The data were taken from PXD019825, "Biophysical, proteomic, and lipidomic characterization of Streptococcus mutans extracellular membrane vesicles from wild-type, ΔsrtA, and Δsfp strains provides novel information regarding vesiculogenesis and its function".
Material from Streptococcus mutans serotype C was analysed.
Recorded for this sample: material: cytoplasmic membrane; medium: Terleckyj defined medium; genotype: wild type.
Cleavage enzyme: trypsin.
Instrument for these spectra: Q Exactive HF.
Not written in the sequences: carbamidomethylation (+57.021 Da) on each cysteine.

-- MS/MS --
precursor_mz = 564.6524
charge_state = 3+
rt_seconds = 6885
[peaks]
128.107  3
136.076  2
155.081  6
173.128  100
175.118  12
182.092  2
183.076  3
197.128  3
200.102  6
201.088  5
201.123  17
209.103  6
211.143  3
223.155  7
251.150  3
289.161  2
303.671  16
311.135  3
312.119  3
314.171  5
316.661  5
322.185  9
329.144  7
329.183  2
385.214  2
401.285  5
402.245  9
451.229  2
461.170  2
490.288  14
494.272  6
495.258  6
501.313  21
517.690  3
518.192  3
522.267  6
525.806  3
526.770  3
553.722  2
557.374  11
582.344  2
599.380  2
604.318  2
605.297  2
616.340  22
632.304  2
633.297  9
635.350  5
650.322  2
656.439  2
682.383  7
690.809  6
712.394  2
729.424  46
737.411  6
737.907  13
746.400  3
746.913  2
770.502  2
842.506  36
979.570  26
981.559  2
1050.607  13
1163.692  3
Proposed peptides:
#1 SLQAELAHIIDVINR	99%
PTMs: none | Chemical formula: C74H126N22O23 | Calculated mass: 1690.9366 Da | Precursor error: -0.7 ppm | Matched intensity: 76% | Bond coverage: 12 of 14 | Taxon: Streptococcus mutans | Neutral mass: 1690.935 Da | Stretches of unproven order: S1-L2, A4-E5
Peaks accounted for: a_2 173.128; y_1 175.118; int(AE-H2O) 183.076; int(QA) 200.102; int(AE) 201.088; b_2 201.123; int(AH) 209.103; int(HI-CO) 223.155; int(HI) 251.150; y_2 289.161; int(QAE-H2O) 311.135; int(AEL) 314.171; int(LAH) 322.185; int(QAE) 329.144; b_3 329.183; y_3-NH3 385.214; y_3 402.245; int(ELAH) 451.229; y_8++ 490.288; y_4 501.313; y_9++ 525.806; y_10++ 582.344; y_5 616.340; y_12++ 682.383; y_6-NH3 712.394; y_6 729.424; y_13-H2O++ 737.411; y_13-NH3++ 737.907; y_7 842.506; y_8 979.570; y_9 1050.607; y_10 1163.692